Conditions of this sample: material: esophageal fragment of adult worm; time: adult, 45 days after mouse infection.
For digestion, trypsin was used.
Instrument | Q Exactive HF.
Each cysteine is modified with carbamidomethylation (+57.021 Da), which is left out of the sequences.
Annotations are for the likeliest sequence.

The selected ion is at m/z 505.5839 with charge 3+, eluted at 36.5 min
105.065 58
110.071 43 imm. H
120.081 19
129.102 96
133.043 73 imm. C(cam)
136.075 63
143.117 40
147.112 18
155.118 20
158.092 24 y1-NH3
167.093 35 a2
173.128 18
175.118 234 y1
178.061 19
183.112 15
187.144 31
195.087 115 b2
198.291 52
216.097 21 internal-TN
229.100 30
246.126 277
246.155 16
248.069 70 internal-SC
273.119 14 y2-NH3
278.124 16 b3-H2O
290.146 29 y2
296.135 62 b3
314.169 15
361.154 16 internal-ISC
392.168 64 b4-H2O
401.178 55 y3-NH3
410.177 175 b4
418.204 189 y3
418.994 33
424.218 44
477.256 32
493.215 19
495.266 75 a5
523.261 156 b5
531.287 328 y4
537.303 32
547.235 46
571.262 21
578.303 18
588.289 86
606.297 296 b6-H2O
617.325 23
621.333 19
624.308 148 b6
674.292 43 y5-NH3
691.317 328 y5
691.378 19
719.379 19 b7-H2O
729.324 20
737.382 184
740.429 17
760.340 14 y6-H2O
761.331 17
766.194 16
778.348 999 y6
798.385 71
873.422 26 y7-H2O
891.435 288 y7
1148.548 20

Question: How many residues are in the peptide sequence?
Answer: Its length is 13 residues.

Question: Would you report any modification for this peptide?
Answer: No, none to report.

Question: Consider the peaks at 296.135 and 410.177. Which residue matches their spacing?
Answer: The peaks are 114.042 apart, matching asparagine (N) with residue mass 114.043.

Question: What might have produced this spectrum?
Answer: {"GHTNITISCLQDR": "99%"}

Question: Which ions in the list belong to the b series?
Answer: b2, b3, b4, b5 and b6.